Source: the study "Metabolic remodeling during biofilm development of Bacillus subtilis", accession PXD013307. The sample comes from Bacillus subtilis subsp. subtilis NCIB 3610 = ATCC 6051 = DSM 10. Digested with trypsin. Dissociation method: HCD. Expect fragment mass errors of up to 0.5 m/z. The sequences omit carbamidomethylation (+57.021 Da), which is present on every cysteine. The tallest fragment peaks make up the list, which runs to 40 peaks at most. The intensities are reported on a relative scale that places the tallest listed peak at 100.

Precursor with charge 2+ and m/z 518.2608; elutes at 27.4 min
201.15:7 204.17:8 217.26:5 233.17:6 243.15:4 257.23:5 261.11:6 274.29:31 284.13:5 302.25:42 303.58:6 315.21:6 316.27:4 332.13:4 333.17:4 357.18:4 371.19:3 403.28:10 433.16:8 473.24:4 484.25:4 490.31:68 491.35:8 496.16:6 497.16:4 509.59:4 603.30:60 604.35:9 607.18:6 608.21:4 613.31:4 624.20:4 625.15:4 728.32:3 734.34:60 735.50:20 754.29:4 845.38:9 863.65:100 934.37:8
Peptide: TAEMISEVR
Probability correct: 99%
Modifications: none | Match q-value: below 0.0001 | Measured neutral mass: 1034.507 Da | Order not fixed by the main ion series: V8-R9
Peak identities: 257.23 y2-NH3 | 274.29 y2 | 284.13 b3-H2O | 302.25 b3 | 403.28 y3 | 433.16 b4 | 473.24 y4-NH3 | 490.31 y4 | 491.35 y4 M+1 | 603.30 y5 | 604.35 y5 M+1 | 734.34 y6 | 735.50 y6 M+1 | 845.38 y7-H2O | 863.65 y7 | 934.37 y8